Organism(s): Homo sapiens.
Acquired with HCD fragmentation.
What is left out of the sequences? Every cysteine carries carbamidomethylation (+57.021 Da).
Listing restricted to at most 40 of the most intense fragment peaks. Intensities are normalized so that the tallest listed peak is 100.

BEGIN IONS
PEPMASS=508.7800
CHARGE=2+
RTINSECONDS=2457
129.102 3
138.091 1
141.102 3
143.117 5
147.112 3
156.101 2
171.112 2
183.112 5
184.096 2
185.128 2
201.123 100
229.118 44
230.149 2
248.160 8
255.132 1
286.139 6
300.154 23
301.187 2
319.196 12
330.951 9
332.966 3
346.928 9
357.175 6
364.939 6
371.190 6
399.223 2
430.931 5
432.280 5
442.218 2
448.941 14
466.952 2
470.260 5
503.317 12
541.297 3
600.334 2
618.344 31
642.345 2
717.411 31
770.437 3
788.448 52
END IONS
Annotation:
147.112,y1
248.160,y2
319.196,y3
432.280,y4
503.317,y5
618.344,y6
717.411,y7
788.448,y8
229.118,b2
300.154,b3
399.223,b4
129.102,y1-H2O
230.149,y2-H2O
301.187,y3-H2O
600.334,y6-H2O
770.437,y8-H2O
201.123,a2
143.117,AV-CO internal
171.112,AV internal
185.128,LA internal
286.139,AVD internal
357.175,AVDA internal
371.190,DALA internal
Proposed peptide: DLAVDALATK, probable, 90%
Mods: none; Formula: C44H77N11O16; Backbone bonds with an ion: 8 of 9; Stretches of unproven order: D1-L2